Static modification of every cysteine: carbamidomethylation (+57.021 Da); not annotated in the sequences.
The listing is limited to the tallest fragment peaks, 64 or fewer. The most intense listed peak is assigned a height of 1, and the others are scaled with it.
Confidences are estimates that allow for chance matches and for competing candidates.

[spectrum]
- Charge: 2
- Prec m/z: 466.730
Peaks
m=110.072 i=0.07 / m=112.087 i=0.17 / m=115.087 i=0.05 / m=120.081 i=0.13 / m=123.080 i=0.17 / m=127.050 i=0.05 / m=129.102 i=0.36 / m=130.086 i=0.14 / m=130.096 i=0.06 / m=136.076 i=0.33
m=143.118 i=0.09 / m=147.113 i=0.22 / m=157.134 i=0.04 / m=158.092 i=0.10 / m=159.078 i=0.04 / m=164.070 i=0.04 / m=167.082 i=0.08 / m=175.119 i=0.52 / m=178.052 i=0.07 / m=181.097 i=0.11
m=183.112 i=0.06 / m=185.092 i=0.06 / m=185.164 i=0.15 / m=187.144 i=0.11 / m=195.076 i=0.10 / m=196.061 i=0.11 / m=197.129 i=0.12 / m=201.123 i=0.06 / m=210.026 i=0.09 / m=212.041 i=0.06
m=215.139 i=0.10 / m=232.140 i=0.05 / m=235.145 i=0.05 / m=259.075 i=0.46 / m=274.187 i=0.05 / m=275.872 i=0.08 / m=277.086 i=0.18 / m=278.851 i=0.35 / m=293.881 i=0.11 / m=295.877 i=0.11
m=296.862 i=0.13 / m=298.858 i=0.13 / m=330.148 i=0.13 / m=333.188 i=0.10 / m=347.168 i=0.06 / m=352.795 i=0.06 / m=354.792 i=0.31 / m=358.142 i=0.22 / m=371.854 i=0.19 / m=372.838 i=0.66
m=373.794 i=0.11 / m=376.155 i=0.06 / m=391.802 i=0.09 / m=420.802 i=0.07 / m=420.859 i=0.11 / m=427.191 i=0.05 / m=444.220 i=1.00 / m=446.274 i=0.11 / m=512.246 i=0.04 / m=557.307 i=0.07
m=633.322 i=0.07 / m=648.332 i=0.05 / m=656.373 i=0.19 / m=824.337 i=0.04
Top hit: EM(+15.99)VIPGDR (99%)
Modifications: oxidation on M2 | Elemental formula: C38H65N11O14S | Intensity explained: 33% | Bond coverage: 5 of 7 | Protein: Elongation factor Tu (tuf, P33171) | Residues: 364-371 | Protein's organism: Synechococcus elongatus | Termini: one end was not made by the enzyme
Peaks accounted for: 175.119 (y1), 347.168 (y3), 444.220 (y4), 557.307 (y5), 656.373 (y6), 277.086 (b2), 376.155 (b3), 158.092 (y1-NH3), 427.191 (y4-NH3), 259.075 (b2-H2O), 358.142 (b3-H2O), 112.087 (Imm-R-NH3)

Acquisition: The biological material was derived from Synechococcus elongatus PCC 7942 = FACHB-805. The sample: strain: PCC 7942; material: cells; genotype: sucrose export strain (CscB-SPS); extract: streptavidin-enriched biotinylated proteins; comparison: ManS-APEX2 bait versus parent strain without fusion. Enzyme used for proteolysis: trypsin. These spectra were measured on Q Exactive. Fragment peaks have been charge-reduced to 1+ wherever their charge could be determined.